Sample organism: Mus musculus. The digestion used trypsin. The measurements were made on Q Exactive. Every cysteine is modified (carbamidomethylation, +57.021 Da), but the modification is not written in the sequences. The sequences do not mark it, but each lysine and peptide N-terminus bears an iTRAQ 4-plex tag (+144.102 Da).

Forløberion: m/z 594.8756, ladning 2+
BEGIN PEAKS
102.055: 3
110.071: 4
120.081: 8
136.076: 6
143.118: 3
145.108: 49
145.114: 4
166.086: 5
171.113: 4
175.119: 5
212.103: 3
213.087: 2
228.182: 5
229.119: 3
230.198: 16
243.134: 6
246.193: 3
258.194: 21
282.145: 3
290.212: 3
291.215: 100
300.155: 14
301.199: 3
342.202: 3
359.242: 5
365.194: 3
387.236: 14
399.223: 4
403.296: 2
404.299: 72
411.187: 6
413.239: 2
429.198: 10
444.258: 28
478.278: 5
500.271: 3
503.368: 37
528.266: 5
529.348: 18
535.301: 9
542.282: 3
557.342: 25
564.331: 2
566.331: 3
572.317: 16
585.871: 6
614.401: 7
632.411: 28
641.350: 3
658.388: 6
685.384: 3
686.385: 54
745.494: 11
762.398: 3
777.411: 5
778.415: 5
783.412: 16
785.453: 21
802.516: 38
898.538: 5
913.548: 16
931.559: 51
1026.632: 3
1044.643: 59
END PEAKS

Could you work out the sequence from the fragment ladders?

Charge 2+ and m/z 594.8756 put the neutral mass of the precursor at 1187.737 Da.

Start at 19.018 (water plus a proton) and follow the y series from the C-terminus:
y1 291.215: +272.197 = K(+144.10)
y2 404.299: +113.084 = L/I
y3 503.368: +99.069 = V
y4 632.411: +129.043 = E
y5 745.494: +113.083 = L/I
y6 802.516: +57.022 = G
y7 931.559: +129.043 = E
Between the last y ion and the whole peptide (MH+): 257.18 = L/I with the terminal +144.10

b series, N-terminal end first, starting from the mass of a proton (1.007):
b1 258.194: +257.187 = L/I with the terminal +144.10
b2 387.236: +129.042 = E
b3 444.258: +57.022 = G
b4 557.342: +113.084 = L/I
b5 686.385: +129.043 = E
b6 785.453: +99.068 = V
b7 898.538: +113.085 = L/I
Step from the final b ion to the whole peptide (MH+ - H2O): 272.20 = K(+144.10)

The matching peptide is IEGLEVLK; 1187.737 Da is its calculated mass. The ladders do not distinguish L from I.

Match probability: 99%
Assigned peaks:
102.055 → imm. E
143.118 → GL-CO internal
145.108 → whole tag
171.113 → GL internal
229.119 → EV internal
230.198 → a1
243.134 → LE internal
258.194 → b1
282.145 → EGL-H2O internal
291.215 → y1
300.155 → EGL internal
342.202 → LEV internal
359.242 → a2
387.236 → b2
399.223 → GLEV internal
404.299 → y2
429.198 → EGLE internal
444.258 → b3
503.368 → y3
529.348 → a4
557.342 → b4
585.871 → precursor-H2O++
614.401 → y4-H2O
632.411 → y4
658.388 → a5
686.385 → b5
745.494 → y5
785.453 → b6
802.516 → y6
898.538 → b7
913.548 → y7-H2O
931.559 → y7